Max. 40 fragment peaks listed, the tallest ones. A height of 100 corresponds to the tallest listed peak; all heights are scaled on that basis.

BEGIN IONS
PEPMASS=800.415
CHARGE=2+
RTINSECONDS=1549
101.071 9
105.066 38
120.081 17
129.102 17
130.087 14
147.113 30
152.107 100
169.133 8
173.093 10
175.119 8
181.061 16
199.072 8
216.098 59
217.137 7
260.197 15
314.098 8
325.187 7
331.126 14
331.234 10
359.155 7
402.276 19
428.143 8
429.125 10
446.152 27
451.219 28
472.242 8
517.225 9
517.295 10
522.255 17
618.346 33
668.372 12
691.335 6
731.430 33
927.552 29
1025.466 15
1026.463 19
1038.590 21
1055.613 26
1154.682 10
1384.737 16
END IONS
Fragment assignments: 101.071 = immonium Q | 129.102 = y1-H2O | 130.087 = y1-NH3 | 147.113 = y1 | 199.072 = b2-NH3 | 216.098 = b2 | 260.197 = y2 | 314.098 = b3-NH3 | 325.187 = QK[Crotonyl] internal | 331.126 = b3 | 331.234 = y3 | 359.155 = TDAA internal | 402.276 = y4 | 428.143 = b4-H2O | 429.125 = b4-NH3 | 446.152 = b4 | 517.295 = y5 | 618.346 = y6 | 731.430 = y7 | 927.552 = y8 | 1038.590 = y9-NH3 | 1055.613 = y9 | 1154.682 = y10 | 1384.737 = y12
Match: SQDDVQK[Crotonyl]LTDAAIK
Match probability: 99%
Modified residues: crotonylation on K7; Monoisotopic mass: 1598.8152 Da; Intensity explained: 58%; Bonds covered: 12 of 13; Source protein: Ribosome-recycling factor (frr, P0A807); Protein positions: 156-169; Taxon: Escherichia coli; Precursor neutral mass: 1598.815 Da

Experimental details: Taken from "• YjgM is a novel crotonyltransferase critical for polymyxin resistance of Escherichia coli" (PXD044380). Sample organism: Escherichia coli. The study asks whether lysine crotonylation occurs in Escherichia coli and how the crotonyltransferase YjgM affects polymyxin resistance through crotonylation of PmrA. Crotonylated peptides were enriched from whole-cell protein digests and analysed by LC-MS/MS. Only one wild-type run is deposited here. Experimental condition: material: whole-cell protein; genotype: wild type; extract: crotonyl-lysine peptide enrichment. Digestion protease: trypsin. Precursors were fragmented using HCD; instrument: Q Exactive.